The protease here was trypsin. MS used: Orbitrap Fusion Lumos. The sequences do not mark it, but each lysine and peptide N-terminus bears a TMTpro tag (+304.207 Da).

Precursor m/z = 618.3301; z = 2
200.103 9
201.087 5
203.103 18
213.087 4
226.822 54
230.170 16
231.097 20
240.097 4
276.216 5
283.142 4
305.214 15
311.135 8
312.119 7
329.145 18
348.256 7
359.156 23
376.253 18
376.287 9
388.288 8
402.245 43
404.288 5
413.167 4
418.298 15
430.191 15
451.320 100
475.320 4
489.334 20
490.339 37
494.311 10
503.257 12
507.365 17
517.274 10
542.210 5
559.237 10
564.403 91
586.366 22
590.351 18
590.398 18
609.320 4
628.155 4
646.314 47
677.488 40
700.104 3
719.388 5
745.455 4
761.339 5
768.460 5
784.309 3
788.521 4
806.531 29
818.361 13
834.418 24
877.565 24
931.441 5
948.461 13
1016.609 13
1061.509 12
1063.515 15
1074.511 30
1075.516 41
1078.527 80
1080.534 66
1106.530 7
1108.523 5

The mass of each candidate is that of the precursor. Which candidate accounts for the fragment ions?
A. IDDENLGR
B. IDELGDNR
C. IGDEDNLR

The answer is C. b and y ions matched: 2 for A, 2 for B and 11 for C.

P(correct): 99%
Interpreted peaks: 402.245 y3; 517.274 y4; 646.314 y5; 761.339 y6; 818.361 y7; 418.298 b1; 475.320 b2; 590.351 b3; 719.388 b4; 834.418 b5; 948.461 b6; 931.441 b6-NH3; 609.320 parent-H2O^2+; 305.214 whole tag